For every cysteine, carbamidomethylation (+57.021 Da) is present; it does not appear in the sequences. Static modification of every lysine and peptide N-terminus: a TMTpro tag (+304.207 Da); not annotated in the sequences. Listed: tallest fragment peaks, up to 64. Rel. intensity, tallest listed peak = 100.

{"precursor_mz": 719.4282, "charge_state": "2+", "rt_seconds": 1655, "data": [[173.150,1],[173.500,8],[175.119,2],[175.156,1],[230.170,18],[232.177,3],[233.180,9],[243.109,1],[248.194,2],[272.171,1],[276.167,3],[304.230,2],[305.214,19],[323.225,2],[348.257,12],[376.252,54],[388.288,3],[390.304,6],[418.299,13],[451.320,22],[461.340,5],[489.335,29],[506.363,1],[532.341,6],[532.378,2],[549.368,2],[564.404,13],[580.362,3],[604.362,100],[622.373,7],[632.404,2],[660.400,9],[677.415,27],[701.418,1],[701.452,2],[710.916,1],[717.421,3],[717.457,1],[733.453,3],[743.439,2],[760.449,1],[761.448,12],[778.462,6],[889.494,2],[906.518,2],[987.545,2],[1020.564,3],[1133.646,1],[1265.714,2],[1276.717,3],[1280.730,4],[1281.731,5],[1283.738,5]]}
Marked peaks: {"451.320": "y1", "580.362": "y2", "677.415": "y3", "778.462": "y4", "906.518": "y5", "1020.564": "y6", "418.299": "b1", "532.341": "b2", "660.400": "b3", "761.448": "b4", "987.545": "b6", "760.449": "y4-H2O", "889.494": "y5-NH3", "743.439": "b4-H2O", "390.304": "a1", "632.404": "a3", "733.453": "a4", "710.916": "precursor-NH3^2", "305.214": "whole tag"}
First choice: LNQTPEK
Conf.: confident, 99%
Runners-up: none
Modifications: only the fixed ones
Molecular formula: C51[13C]14H110N12[15N]4O19
Intensity explained: 31%
Cleavages seen: 6 of 6
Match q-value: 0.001
Species: Rattus norvegicus
Measured neutral mass: 1436.842 Da
Order taken from the database: none

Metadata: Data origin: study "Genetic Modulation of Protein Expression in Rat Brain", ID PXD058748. The sample was obtained from Rattus norvegicus. Experimental condition: material: whole brain. Enzyme: trypsin. The spectra come from Orbitrap Fusion, and fragmentation was by HCD.